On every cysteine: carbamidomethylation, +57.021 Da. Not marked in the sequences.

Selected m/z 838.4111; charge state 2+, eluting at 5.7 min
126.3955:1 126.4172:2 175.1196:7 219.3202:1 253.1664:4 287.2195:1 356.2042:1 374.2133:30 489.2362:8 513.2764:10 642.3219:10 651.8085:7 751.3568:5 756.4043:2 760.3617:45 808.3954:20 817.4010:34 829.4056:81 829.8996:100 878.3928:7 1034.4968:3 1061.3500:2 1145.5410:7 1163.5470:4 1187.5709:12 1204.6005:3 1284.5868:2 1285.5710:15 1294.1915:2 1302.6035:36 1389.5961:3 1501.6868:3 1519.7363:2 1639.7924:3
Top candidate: IRNEERPYEDAGAR (0.90)
Calculated mass: 1674.8074 Da
Intensity explained: 75%
Bonds covered: 6 of 13
Source protein: TauD/TfdA-like domain-containing protein (SMACR_12729, A0A8S8ZL79)
Measured neutral mass: 1674.808 Da
Fragment annotation: 175.1196 is y1+; 253.1664 is b2-NH3+; 356.2042 is y4-H2O+; 374.2133 is y4+; 489.2362 is y5+; 513.2764 is b4+; 642.3219 is b5+; 651.8085 is b10++; 751.3568 is b13++; 829.4056 is parent-H2O++; 829.8996 is parent-NH3++; 878.3928 is y8+; 1034.4968 is y9+; 1145.5410 is y10-H2O+; 1163.5470 is y10+; 1187.5709 is b9+; 1284.5868 is b10-H2O+; 1285.5710 is b10-NH3+; 1302.6035 is b10+; 1389.5961 is y12-NH3+; 1501.6868 is b13+

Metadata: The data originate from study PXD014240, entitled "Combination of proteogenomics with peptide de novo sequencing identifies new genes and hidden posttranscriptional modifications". Species: Sordaria macrospora. Sample conditions: strain: R19027 (wild type); genotype: wild type; genome: PRJNA391581; material: mycelium; time: 7 days; medium: BMM liquid medium; method: trypsin digestion, pH 8. The peptides result from digestion with trypsin.